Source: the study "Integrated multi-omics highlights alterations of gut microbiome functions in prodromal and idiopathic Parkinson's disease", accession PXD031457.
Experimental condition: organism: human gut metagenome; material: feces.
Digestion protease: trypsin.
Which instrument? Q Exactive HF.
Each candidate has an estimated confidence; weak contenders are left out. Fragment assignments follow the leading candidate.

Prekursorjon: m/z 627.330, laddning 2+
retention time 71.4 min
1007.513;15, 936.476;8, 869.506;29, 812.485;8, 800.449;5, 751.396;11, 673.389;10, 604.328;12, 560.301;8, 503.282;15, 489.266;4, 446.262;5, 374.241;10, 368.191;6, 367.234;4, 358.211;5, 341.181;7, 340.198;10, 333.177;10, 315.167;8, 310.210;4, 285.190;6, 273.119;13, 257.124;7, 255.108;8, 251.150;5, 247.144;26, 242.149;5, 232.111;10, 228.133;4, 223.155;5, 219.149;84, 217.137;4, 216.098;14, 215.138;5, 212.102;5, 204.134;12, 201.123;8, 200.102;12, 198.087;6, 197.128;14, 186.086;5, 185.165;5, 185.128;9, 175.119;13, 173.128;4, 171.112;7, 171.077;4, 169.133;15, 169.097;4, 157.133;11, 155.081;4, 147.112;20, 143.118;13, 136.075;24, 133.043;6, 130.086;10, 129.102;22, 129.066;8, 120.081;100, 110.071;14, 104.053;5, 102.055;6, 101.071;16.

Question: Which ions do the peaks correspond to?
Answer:
  101.071 immonium Q
  102.055 immonium E
  120.081 immonium F
  129.066 AG internal
  129.102 y1-18
  130.086 y1-17
  143.118 VA-28 internal
  147.112 y1
  171.112 VA internal
  186.086 GQ internal
  204.134 y2
  219.149 a2
  228.133 VAG internal
  247.144 b2
  257.124 AGQ internal
  315.167 y3-18
  333.177 y3
  446.262 y4
  503.282 y5
  604.328 y6
  751.396 y7
  936.476 y9
  1007.513 y10

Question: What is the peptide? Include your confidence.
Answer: FVAGQFTGLEGK [near certain]